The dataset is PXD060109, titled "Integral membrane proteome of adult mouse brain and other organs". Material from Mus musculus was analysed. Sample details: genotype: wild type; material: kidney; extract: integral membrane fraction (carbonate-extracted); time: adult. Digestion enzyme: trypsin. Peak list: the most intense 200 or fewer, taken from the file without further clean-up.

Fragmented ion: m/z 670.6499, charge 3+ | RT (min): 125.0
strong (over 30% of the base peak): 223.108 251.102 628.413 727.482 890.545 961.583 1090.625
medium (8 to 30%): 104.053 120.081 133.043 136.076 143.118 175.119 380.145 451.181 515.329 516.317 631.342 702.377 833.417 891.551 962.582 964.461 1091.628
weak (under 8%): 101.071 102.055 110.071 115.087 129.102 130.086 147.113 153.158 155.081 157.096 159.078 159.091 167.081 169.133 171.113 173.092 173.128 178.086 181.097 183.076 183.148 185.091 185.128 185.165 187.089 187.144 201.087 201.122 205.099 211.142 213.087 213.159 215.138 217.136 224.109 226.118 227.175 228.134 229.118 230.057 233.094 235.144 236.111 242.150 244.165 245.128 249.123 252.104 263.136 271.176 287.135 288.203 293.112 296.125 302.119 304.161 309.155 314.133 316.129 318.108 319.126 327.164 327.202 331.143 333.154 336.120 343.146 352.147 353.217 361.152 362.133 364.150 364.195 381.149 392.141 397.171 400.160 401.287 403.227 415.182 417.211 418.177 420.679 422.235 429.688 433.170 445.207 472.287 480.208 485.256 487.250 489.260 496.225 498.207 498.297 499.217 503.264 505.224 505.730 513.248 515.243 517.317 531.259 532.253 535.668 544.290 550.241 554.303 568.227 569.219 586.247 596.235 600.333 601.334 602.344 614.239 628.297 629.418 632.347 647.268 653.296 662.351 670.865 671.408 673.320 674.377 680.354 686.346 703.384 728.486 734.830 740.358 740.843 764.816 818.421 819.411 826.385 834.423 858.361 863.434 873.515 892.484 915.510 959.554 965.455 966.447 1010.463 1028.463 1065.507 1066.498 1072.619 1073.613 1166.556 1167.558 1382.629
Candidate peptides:
1. GLC(+57.02)SLPSETTMMADIVER | very high, 99%
Modified residues: carbamidomethylation on C3
Share of listed intensity explained: 20%
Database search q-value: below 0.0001
Protein match: Dimethylaniline monooxygenase [N-oxide-forming] 2 (Fmo2, Q8K2I3)
Location: 395-412
Measured neutral mass: 2008.928 Da
Order not shown by the fragments: G1-L2, S7-E8
Marked peaks: E immonium at 102.055, M immonium at 104.053, C(cam) immonium at 133.043, a(2) at 143.118, b(2) at 171.113, y(1) at 175.119, y(2)-NH3 at 287.135, y(2) at 304.161, b(3) at 331.143, b(4)-H2O at 400.160, y(3) at 403.227, y(7)^2 at 417.211, b(4) at 418.177, a(5) at 503.264, b(5)-H2O at 513.248, y(4) at 516.317, y(4)+i at 517.317, b(5) at 531.259, y(5) at 631.342, y(5)+i at 632.347, y(6) at 702.377, y(6)+i at 703.384, b(8)-H2O at 826.385, y(7) at 833.417, y(7)+i at 834.423, y(8) at 964.461, b(10)-H2O at 1028.463, y(9) at 1065.507, y(10) at 1166.556, y(10)+i at 1167.558, y(12) at 1382.629
Probable second peptide in the scan: SYEAYVLNIIR (2+, m/z 670.86): b(2) at 251.102, y(2) at 288.203, b(3) at 380.145, y(3) at 401.287, b(4) at 451.181, y(4) at 515.329, y(5) at 628.413, y(6) at 727.482, y(7) at 890.545, y(8) at 961.583, y(9) at 1090.625